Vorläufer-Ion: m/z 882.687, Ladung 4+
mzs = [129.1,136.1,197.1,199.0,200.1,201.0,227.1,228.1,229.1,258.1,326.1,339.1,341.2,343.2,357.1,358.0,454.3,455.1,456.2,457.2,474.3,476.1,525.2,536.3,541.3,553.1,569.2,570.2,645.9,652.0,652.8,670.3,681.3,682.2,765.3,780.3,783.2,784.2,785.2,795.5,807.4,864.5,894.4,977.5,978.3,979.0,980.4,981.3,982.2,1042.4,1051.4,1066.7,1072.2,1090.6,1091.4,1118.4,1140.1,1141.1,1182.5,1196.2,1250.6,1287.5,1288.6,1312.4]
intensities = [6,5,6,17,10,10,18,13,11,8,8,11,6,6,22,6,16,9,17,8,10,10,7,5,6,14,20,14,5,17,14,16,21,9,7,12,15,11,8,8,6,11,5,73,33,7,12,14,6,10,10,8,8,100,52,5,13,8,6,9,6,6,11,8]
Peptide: VEQVLPVEQVQVPEPESSELEMEDHPVAQQK
Confidence: 0.99
Elemental formula: C152H243N39O55S | Cleavages seen: 15 of 30 | Organism: Xenopus laevis | Precursor neutral mass: 3526.719 Da | Residues whose order the peaks leave open: V1-Q3, P6-V7, Q9-Q11, P15-E16, S17-E21, E23-D24, P26-V27, A28-K31
Peak labels:
* 474.3 = y4
* 670.3 = y6
* 807.4 = y7
* 1051.4 = y9
* 1182.5 = y10
* 864.5 = y15++
* 977.5 = y17++
* 652.0 = y17+++
* 1042.4 = y18++
* 1090.6 = y19++
* 1140.1 = y20++
* 357.1 = b3
* 456.2 = b4
* 569.2 = b5
* 765.3 = b7
* 894.4 = b8
* 129.1 = y1-H2O
* 258.1 = y2-NH3
* 339.1 = b3-H2O
* 979.0 = b18-H2O++
* 541.3 = a5
* 358.0 = b3 iso1

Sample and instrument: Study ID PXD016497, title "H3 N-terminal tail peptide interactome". Taxon: Xenopus laevis. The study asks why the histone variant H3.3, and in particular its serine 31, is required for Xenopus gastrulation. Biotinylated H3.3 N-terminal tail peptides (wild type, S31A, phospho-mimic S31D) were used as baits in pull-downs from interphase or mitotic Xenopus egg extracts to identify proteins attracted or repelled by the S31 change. Experimental condition: material: egg extract; extract: biotinylated H3.3 N-terminal tail peptide pull-down, streptavidin beads. The proteins underwent trypsin digestion. Spectra from Orbitrap Fusion, fragmentation method HCD. Fragment masses are of low resolution, good to about 0.5 m/z.